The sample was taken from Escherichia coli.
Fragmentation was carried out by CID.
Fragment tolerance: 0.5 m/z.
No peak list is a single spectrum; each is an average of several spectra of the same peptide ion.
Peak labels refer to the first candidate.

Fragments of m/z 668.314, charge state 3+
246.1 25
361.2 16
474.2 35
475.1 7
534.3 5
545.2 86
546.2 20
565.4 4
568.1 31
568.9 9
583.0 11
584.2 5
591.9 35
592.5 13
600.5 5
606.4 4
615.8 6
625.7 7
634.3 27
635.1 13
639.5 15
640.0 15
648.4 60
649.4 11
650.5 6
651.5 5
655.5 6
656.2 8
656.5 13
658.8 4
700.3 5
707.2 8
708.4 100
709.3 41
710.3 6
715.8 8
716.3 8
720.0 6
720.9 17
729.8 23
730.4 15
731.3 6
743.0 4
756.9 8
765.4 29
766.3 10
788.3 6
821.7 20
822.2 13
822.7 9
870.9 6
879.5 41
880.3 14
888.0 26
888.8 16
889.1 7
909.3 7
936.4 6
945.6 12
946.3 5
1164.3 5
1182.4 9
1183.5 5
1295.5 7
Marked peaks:
  246.1 y2 +AR
  361.2 y3 +D
  474.2 y4 +L
  545.2 y5 +A
  708.4 y6 +Y
  606.4 y10^2
  720.0 y13^2 +IGG
  788.3 y14^2 +H
  888.0 y16^2 +AQ
  592.5 y16^3
  945.6 y17^2 +D
  565.4 b5
  534.3 b10^2
  1182.4 b11 +D
  591.9 b11^2
  1295.5 b12 +L
  648.4 b12^2
  729.8 b13^2 +Y
  765.4 b14^2 +A
  821.7 b15^2 +L
  879.5 b16^2 +D
  639.5 b12-H2O^2
  720.9 b13-H2O^2
  475.1 y4 M+1
  546.2 y5 M+1
  709.3 y6 M+1
  1183.5 b11 M+1
Best match: IDAQHIGGC(cam)DDLYALDAR (99%)
Modified residues: carbamidomethylation on C9
Share of listed intensity explained: 66%
Cleavages seen: 12 of 17
Source protein: Glutaredoxin 3 (grxC, P0AC62)
Location: 58-75